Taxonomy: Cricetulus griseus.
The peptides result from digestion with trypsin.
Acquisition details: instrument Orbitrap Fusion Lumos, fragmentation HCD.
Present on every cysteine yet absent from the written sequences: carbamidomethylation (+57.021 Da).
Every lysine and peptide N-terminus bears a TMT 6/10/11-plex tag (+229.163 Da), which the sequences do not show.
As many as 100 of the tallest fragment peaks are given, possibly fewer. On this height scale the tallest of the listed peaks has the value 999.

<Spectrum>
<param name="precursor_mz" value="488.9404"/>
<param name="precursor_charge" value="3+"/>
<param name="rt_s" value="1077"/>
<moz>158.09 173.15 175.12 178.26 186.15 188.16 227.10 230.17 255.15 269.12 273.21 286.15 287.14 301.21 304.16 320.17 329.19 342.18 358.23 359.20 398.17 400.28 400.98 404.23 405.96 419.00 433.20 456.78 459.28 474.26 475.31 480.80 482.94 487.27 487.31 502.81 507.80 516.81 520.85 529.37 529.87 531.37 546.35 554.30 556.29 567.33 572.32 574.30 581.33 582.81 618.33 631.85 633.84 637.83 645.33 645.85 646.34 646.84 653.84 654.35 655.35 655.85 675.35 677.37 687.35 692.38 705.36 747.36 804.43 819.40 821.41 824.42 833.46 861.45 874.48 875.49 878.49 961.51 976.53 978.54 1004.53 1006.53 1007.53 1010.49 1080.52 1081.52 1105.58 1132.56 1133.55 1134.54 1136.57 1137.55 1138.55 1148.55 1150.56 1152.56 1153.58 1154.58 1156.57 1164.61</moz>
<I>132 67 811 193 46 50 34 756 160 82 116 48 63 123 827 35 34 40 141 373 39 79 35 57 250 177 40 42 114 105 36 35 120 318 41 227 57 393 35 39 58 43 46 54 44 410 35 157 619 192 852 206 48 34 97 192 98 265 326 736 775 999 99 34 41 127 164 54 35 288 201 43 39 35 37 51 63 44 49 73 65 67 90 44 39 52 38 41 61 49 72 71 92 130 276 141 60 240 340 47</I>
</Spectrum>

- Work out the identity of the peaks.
  - 175.12: y1
- 304.16: y2
- 433.20: y3
- 978.54: y6
- 554.30: y7++
- 1164.61: y8
- 582.81: y8++
- 301.21: b1
- 358.23: b2
- 487.27: b3
- 574.30: b4
- 675.35: b5
- 516.81: b6++
- 581.33: b7++
- 645.85: b8++
- 158.09: y1-NH3
- 286.15: y2-H2O
- 287.14: y2-NH3
- 874.48: y5-NH3
- 961.51: y6-NH3
- 556.29: b4-H2O
- 507.80: b6-H2O++
- 572.32: b7-H2O++
- 273.21: a1
- 459.28: a3
- 482.94: precursor-H2O+++
- 546.35: internal-STK
- 230.17: tag ion

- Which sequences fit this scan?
  * AGESTKEER | almost certain

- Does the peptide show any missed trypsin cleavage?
  Cleavage was missed after K6, for a total of 1.